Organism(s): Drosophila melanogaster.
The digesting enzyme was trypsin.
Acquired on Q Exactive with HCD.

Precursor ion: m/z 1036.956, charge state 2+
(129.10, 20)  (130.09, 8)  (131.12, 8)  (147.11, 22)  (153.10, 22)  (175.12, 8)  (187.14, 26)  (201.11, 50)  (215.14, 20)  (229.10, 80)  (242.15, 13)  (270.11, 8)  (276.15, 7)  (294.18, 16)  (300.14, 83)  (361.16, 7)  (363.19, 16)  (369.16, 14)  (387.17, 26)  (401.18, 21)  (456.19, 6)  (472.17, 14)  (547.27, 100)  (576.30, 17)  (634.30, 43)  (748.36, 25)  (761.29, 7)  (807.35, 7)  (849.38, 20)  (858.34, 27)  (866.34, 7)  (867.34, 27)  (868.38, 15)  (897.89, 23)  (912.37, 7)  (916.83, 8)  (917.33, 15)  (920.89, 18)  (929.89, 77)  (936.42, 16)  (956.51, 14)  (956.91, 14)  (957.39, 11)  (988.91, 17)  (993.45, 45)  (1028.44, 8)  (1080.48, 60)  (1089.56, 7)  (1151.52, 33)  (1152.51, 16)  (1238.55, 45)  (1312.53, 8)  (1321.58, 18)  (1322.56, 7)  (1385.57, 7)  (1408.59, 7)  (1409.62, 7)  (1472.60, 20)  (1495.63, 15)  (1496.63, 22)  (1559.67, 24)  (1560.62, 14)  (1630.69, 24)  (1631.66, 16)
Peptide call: ITPMASSM(+15.99)SASGSTNSPSSEK, probability 0.99
PTMs: oxidation on M8
Calculated monoisotopic mass: 2071.9038 Da
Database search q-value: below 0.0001
Taxon: Drosophila melanogaster
Observed mass: 2071.897 Da
Stretches of unproven order: I1-T2, P3-M4, P17-S18
Peak assignments: [(129.10, "y1-H2O"), (130.09, "y1-NH3"), (147.11, "y1"), (187.14, "a2"), (201.11, "PM-CO internal"), (215.14, "b2"), (229.10, "PM internal"), (276.15, "y2"), (294.18, "b3-H2O"), (300.14, "PMA internal"), (363.19, "y3"), (387.17, "PMAS internal"), (547.27, "y5"), (634.30, "y6"), (748.36, "y7"), (807.35, "y17-NH3++"), (849.38, "y8"), (897.89, "y19-CH4SO++"), (920.89, "y19-H2O++"), (929.89, "y19++"), (936.42, "y9"), (993.45, "b10"), (1028.44, "precursor-NH3++"), (1080.48, "b11"), (1151.52, "y12"), (1238.55, "y13"), (1321.58, "y14-CH4SO"), (1385.57, "y14"), (1472.60, "y15"), (1559.67, "y16"), (1630.69, "y17")]